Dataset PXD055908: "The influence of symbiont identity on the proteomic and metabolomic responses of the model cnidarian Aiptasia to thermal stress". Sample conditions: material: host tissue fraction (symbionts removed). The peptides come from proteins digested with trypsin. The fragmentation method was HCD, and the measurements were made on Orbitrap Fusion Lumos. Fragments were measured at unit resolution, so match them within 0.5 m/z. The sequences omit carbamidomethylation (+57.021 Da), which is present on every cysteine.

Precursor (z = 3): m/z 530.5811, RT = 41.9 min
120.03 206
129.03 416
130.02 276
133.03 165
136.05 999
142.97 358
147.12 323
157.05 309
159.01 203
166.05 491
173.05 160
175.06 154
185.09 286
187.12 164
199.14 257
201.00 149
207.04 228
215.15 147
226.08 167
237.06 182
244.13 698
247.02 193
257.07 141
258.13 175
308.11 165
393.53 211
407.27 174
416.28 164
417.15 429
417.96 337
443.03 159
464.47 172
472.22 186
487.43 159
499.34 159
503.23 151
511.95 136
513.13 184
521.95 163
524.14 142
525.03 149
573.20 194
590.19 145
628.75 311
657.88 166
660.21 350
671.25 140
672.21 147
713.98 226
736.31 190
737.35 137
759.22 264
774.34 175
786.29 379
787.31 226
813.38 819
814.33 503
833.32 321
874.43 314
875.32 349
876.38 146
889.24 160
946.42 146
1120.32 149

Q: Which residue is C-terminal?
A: K, that is, lysine.

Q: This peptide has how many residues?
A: 14 residues.

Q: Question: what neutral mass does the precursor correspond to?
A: Taking the proton mass 1.00728 off the m/z and then multiplying by 3 gives 1588.721 Da.

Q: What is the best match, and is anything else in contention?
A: YAVHVTCGDDDIPK (99%)

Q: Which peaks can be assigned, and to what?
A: imm Y at 136.05, y2 at 244.13, y1-18 at 129.03, y1 at 147.12, y11(2+) at 628.75, y7 at 759.22, a2 at 207.04, y13(2+) at 713.98, y4 at 472.22, b7-18(2+) at 407.27, y2-18 at 226.08, b7(2+) at 416.28, b6 at 671.25

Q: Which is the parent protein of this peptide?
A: Calponin-homology (CH) domain-containing protein (A0A913WYH0), residues 935 to 948 (not unique: other genes encoding it, 1).